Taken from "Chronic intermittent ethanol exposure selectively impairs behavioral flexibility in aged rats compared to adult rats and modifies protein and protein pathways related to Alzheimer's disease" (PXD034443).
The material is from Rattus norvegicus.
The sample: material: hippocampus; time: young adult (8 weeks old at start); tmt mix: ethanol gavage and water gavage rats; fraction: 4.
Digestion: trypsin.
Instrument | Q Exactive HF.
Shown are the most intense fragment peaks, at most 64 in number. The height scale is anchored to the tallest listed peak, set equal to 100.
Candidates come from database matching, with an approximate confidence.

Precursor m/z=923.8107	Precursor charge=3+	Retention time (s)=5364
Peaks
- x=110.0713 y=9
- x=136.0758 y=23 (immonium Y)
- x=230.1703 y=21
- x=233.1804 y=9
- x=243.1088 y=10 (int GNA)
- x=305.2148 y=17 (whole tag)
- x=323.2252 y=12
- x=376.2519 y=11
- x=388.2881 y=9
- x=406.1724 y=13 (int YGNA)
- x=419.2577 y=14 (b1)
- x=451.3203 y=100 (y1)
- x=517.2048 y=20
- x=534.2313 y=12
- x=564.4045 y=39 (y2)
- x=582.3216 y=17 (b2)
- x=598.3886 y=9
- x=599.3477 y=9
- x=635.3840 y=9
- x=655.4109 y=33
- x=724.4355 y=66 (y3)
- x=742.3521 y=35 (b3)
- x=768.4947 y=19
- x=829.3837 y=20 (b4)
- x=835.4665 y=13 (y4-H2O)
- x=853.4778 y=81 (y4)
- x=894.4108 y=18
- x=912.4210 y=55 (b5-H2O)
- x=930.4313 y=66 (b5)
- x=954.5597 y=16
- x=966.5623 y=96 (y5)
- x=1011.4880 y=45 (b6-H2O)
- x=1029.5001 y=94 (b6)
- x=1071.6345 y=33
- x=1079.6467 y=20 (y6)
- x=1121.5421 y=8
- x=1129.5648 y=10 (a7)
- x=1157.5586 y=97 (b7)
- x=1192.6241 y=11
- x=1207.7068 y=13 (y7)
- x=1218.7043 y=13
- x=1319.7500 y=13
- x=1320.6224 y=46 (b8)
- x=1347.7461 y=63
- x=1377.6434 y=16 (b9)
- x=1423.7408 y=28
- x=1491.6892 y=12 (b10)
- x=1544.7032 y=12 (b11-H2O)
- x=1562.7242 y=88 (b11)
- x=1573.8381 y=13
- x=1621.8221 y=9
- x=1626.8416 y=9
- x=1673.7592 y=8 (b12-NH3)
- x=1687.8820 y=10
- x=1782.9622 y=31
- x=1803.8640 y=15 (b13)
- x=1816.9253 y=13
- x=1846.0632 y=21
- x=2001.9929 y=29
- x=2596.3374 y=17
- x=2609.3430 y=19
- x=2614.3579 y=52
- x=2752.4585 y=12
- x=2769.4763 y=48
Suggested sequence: (tmtpro)-NYC(cam)STVQYGNAQIIEC(cam)LK(tmtpro) (0.99)
Calculated mass: 2768.4123 Da | Mass error: -0.7 ppm | Backbone bonds with an ion: 17 of 17 | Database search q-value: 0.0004 | Taxon: Rattus norvegicus | Observed mass: 2768.410 Da | Stretches of unproven order: none